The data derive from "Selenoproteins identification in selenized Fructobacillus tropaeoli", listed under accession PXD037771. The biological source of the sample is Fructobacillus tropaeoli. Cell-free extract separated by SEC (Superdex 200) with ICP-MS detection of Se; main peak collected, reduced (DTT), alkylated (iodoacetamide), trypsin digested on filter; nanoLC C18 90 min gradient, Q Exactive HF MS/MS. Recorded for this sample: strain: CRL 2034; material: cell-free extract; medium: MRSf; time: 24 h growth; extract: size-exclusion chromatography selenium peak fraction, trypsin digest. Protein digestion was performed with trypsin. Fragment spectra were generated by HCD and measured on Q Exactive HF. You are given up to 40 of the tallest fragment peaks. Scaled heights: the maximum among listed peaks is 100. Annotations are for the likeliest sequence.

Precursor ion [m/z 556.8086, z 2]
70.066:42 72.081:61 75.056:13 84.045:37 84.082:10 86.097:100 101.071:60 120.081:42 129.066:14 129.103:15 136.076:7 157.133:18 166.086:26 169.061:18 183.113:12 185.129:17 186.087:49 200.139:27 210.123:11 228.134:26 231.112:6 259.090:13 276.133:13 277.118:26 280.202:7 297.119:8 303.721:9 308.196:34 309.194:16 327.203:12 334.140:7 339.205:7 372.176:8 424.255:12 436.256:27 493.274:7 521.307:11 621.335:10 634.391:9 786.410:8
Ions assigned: immonium P at 70.07, immonium V at 72.08, immonium Q-17 at 84.05, immonium L/I at 86.10, a1 at 101.07, immonium F at 120.08, y1 at 166.09, internal-QG at 186.09, a2 at 200.14, b2-18 at 210.12, b2 at 228.13, y2-18 at 276.13, y2-17 at 277.12, internal-PPL at 308.20, b3-18 at 309.19, b3 at 327.20, y3-17 at 334.14, internal-PLQ at 339.21, b4 at 424.26, internal-PPLQ at 436.26, internal-PPLQG at 493.27, b5 at 521.31, internal-PPLQGQ at 621.34, b6 at 634.39, y7 at 786.41
Proposed peptide: QVVPPLQGQF (secure, 99%)
Formula: C52H81N13O14
Error: +0.0 ppm
Matched intensity: 79%
Cleavages seen: 6 of 9